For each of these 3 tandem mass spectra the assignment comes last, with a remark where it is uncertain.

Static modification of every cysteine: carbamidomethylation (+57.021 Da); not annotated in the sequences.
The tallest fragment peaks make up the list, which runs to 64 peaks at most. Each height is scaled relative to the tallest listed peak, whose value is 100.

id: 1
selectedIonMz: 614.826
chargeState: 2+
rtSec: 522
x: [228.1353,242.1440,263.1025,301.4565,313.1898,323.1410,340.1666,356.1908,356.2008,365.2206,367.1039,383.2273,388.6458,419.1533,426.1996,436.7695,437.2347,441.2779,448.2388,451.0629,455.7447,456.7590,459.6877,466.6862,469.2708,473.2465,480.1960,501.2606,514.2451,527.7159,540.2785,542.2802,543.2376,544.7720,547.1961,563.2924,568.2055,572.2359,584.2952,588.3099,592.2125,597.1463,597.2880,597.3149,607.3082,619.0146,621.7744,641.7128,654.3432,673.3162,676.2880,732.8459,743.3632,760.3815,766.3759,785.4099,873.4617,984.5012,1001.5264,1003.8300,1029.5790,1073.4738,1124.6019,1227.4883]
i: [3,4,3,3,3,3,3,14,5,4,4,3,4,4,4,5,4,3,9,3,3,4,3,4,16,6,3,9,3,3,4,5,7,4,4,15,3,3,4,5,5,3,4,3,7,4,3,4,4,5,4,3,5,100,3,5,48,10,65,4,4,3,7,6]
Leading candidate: NIQLPTNTEKA
Chance of being right: 70%
Observed mass: 1227.637 Da
Marked peaks: y4 (448.2388); y7 +PTN (760.3815); y8 +L (873.4617); y8 2+ (437.2347); y9 +Q (1001.5264); y9 2+ (501.2606); b2 +NI (228.1353); b3 +Q (356.1908); b4 +L (469.2708); y7-NH3 (743.3632); y9-NH3 (984.5012); a4 (441.2779); int PTNTE (543.2376)

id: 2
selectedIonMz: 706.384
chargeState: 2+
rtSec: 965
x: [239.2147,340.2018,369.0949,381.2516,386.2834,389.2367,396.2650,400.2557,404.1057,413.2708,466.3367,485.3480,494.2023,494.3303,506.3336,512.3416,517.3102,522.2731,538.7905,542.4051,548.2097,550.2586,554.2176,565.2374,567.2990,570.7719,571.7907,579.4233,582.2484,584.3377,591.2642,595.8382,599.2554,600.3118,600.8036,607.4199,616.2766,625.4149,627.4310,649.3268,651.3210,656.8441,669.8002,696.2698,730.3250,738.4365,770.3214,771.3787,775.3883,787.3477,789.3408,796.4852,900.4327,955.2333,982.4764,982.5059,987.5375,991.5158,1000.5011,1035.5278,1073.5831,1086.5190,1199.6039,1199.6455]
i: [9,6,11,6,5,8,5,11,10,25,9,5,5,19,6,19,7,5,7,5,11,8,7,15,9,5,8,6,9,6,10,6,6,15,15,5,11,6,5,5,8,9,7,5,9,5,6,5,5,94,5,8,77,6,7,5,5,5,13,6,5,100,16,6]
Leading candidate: VLLSVLGNHQGAGF
Chance of being right: 99%
PTMs: none | Molecular formula: C64H102N18O18 | Observed mass: 1410.753 Da | Stretches of unproven order: H9-F14
Marked peaks: y6 (616.2766); y7 +N (730.3250); y8 +G (787.3477); y9 +L (900.4327); y11 +SV (1086.5190); y12 +L (1199.6039); y12 2+ (600.3118); y13 2+ +L (656.8441); b4 (413.2708); b5 +V (512.3416); b6 +L (625.4149); b8 +GN (796.4852); y6-NH3 (599.2554); y8-NH3 (770.3214); y10-NH3 (982.4764); b5-H2O (494.3303); b6-H2O (607.4199)

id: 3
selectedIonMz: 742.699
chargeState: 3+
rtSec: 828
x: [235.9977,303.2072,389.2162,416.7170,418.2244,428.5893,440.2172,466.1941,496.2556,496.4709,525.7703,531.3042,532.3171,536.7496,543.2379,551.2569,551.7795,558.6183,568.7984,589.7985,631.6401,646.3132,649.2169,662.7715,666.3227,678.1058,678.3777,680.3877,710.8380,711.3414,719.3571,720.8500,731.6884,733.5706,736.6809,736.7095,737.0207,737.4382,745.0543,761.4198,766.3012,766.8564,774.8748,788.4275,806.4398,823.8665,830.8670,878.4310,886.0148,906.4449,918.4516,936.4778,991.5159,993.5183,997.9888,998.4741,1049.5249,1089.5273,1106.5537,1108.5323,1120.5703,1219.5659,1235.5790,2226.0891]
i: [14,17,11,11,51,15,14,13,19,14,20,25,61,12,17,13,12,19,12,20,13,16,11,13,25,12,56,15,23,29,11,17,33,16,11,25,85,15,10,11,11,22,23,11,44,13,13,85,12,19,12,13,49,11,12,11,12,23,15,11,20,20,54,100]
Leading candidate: not identified
Observed mass: 2225.075 Da

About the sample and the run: Digestion: trypsin. MS/MS on timsTOF Pro, fragmentation by CID.